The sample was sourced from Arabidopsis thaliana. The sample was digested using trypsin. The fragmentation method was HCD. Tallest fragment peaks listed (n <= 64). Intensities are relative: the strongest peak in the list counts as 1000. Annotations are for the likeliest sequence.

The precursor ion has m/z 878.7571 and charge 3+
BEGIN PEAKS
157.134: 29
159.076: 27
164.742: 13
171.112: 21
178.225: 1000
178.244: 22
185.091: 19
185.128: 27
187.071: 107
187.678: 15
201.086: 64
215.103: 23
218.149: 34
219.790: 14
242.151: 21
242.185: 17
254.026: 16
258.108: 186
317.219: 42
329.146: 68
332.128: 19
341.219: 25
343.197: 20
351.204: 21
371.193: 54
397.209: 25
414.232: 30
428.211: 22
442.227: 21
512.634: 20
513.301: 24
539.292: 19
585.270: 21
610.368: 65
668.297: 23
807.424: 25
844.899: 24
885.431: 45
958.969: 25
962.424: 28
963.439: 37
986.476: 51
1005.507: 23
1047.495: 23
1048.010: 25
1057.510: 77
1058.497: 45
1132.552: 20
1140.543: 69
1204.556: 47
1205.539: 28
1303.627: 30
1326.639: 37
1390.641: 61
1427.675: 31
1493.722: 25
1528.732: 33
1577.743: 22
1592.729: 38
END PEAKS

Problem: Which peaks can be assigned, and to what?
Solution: [(218.149, "y2 +AK"), (317.219, "y3 +V"), (610.368, "y6 +HGV"), (885.431, "y8 +C(cam)D"), (986.476, "y9 +T"), (1057.510, "y10 +A"), (1204.556, "y11 +M(ox)"), (1303.627, "y12 +V"), (1390.641, "y13 +S"), (1592.729, "y15 +TT"), (962.424, "y18^2+ +AEM"), (1047.495, "y20^2+ +GI"), (1132.552, "y22^2+ +AV"), (187.071, "b2 +GE"), (258.108, "b3 +A"), (371.193, "b4 +I"), (442.227, "b5 +A"), (1577.743, "b16"), (1140.543, "y11-CH4SO"), (1326.639, "y13-CH4SO"), (159.076, "a2"), (343.197, "a4"), (414.232, "a5"), (242.151, "int. GIA"), (332.128, "int. AEM"), (341.219, "int. IAVG")]

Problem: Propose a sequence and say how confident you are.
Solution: GEAIAVGIAEMTTSVM(ox)ATC(cam)DHGVVAK - high, 99%